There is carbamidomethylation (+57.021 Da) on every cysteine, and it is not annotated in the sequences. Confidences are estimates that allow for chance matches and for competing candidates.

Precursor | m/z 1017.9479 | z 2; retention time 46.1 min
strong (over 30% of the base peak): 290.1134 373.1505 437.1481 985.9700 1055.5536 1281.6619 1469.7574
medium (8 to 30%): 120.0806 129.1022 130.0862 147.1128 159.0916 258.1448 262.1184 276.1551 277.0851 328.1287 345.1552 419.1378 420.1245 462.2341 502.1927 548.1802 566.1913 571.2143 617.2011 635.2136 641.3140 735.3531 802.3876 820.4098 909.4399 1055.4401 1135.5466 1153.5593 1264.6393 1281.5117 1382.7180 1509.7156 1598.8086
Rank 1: (+43.01)-N(+0.98)FMESTPEPRPNEWEK
How sure: 90%
Lower-ranked matches: nothing close
Mass error: +1.1 ppm; Measured neutral mass: 2033.881 Da; Stretches of unproven order: N1-M3, S5-T6, P7-E13
Ion assignments: immonium F at 120.0806, y(1)-H2O at 129.1022, y(1)-NH3 at 130.0862, y(1) at 147.1128, immonium W at 159.0916, y(2)-H2O at 258.1448, y(2) at 276.1551, b(3)-H2O at 419.1378, b(3)-NH3 at 420.1245, b(3) at 437.1481, y(3) at 462.2341, b(4)-H2O at 548.1802, b(4) at 566.1913, b(5)-H2O at 635.2136, y(10) 2+ at 641.3140, y(12) 2+ at 735.3531

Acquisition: Species of origin: Homo sapiens. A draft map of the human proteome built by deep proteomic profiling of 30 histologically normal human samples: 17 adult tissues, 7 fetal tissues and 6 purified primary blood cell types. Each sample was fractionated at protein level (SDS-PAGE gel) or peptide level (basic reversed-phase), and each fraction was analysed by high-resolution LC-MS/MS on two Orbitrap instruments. Sample conditions: clinical group: histologically normal; time: fetal; material: gut; extract: basic reversed-phase peptide fractionation; method: basic reversed-phase fractionation, LTQ Orbitrap Elite; fraction: 13. Proteins were digested with trypsin. Fragmentation method: HCD.